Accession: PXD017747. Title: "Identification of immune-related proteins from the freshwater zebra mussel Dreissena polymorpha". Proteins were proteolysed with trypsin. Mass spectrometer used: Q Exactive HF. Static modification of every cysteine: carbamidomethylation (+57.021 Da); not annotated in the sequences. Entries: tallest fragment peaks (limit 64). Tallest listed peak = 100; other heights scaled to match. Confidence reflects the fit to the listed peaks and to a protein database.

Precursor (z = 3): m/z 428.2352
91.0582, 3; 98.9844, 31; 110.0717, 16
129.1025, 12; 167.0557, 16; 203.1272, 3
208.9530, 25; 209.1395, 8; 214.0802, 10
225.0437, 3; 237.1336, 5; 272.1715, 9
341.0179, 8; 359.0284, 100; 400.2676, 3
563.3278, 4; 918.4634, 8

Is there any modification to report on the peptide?
Negative.

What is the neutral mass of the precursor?
Evaluating 3 × (m/z − 1.00728) gives 1281.684 Da.

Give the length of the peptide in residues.
Its length is 10 residues.

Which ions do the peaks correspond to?
272.1715: y2, 400.2676: y3, 563.3278: y4, 918.4634: y7, 237.1336: b2, 209.1395: a2, 110.0717: imm H

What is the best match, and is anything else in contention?
HVKPEEYKPR
Confidence: 0.99
Other possibilities: none found

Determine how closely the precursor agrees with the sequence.
The m/z calculates to 428.2349, so the error is +0.6 ppm.

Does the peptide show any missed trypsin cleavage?
The peptide contains none.

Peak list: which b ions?
b2.

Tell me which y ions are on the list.
y2, y3, y4 and y7.